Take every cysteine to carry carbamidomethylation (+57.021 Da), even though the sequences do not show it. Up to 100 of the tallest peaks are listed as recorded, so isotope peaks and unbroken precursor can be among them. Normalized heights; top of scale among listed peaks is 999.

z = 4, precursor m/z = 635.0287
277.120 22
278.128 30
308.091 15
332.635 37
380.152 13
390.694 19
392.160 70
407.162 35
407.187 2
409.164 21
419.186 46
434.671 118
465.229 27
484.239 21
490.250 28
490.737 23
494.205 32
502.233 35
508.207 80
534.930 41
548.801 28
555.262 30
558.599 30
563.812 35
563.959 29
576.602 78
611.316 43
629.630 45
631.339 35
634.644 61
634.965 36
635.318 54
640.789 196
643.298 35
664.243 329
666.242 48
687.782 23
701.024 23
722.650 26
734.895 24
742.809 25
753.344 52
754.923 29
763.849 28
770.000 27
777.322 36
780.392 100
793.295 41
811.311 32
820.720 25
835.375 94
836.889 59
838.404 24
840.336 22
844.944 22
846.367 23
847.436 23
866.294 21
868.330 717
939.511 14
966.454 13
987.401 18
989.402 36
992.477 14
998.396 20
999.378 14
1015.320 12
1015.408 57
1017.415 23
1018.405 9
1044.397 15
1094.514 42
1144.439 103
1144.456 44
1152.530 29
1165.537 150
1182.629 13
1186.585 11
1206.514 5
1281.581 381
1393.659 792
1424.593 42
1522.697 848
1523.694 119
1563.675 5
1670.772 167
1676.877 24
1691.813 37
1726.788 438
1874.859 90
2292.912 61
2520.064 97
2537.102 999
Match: CK[+86.0368]CEFGFELDADEHHCVAVK
Estimated confidence: 0.30
Could also be: none of these (confidence 0.70)
Precursor neutral mass: 2536.086 Da
Assignments: 490.250 (y8²⁺); 1094.514 (y9); 1165.537 (y10); 640.789 (y11²⁺); 1393.659 (y12); 465.229 (y12³⁺); 1522.697 (y13); 835.375 (y14²⁺); 1726.788 (y15); 664.243 (b4); 811.311 (b5); 868.330 (b6); 434.671 (b6²⁺); 1015.408 (b7); 508.207 (b7²⁺); 1144.439 (b8); 753.344 (y13-NH3²⁺); 793.295 (b5-H2O); 998.396 (b7-NH3); 840.336 (a6); 846.367 (prec³⁺); 2537.102 (prec); 277.120 (EF internal); 1523.694 (y13 iso1)

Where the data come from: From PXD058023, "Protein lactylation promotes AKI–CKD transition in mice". The sample was prepared from Mus musculus. Sample conditions: material: kidney. Proteolytic enzyme: trypsin. The mass spectrometer used for acquisition was timsTOF Pro. The peak lists were processed by MaxQuant, which moves fragments of known charge to their 1+ m/z.